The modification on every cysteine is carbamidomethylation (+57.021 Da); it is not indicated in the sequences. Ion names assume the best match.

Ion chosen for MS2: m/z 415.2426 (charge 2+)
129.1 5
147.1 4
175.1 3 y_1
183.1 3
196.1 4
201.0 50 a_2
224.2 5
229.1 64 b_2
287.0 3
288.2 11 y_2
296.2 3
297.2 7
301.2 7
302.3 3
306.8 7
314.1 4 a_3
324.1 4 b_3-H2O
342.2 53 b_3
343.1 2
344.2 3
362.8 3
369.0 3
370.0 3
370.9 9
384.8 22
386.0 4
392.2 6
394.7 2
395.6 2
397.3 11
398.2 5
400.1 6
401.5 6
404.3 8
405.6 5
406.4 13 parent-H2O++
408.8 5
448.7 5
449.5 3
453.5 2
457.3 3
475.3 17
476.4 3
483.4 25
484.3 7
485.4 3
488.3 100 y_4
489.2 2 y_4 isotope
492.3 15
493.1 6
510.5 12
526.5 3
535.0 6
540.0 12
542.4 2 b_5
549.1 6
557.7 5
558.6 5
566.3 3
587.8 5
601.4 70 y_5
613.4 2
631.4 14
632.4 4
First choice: DLIAELR - 60%
Observed mass: 828.471 Da

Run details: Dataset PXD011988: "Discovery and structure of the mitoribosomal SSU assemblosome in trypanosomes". The origin of the sample is Trypanosoma brucei brucei TREU927. The proteins underwent trypsin digestion. Tandem mass spectra were obtained on LTQ Orbitrap Elite. Fragment masses are of low resolution, good to about 0.5 m/z.